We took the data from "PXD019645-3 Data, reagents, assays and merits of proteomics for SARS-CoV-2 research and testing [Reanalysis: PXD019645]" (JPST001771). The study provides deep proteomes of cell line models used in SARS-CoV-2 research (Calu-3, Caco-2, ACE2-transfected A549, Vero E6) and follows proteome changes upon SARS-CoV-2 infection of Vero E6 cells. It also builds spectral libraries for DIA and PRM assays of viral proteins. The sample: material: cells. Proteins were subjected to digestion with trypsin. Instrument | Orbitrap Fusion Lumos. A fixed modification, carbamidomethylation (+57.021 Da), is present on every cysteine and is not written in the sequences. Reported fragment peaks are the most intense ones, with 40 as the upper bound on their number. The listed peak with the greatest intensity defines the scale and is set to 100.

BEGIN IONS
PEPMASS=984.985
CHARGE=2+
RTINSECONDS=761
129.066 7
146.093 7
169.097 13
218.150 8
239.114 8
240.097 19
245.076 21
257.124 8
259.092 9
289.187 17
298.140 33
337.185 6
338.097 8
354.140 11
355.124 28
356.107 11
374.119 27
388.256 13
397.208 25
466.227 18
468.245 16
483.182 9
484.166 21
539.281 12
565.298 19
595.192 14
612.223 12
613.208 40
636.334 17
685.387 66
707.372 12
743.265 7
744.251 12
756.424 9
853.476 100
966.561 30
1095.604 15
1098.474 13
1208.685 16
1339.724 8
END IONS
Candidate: QQDEEMLELPAPAEVAAK (0.99)
Molecular formula: C84H137N21O31S
Calculated monoisotopic mass: 1967.9510 Da
Stretches of unproven order: D3-E5, P12-E14, A17-K18
Explained peaks: 169.10 (internal-PA), 218.15 (y2), 239.11 (b2-H2O), 240.10 (b2-NH3), 245.08 (internal-DE), 257.12 (b2), 259.09 (internal-EE), 289.19 (y3), 298.14 (internal-PAE), 337.19 (internal-PAPA), 354.14 (b3-H2O), 355.12 (b3-NH3), 356.11 (internal-DEE-H2O), 374.12 (internal-DEE), 388.26 (y4), 397.21 (internal-PAEV), 466.23 (internal-PAPAE), 468.25 (internal-PAEVA), 483.18 (b4-H2O), 484.17 (b4-NH3), 539.28 (internal-PAEVAA), 565.30 (internal-PAPAEV), 612.22 (b5-H2O), 613.21 (b5-NH3), 685.39 (y7), 743.27 (b6-H2O), 744.25 (b6-NH3), 756.42 (y8), 853.48 (y9), 966.56 (y10), 1095.60 (y11), 1098.47 (b9-H2O), 1208.69 (y12), 1339.72 (y13)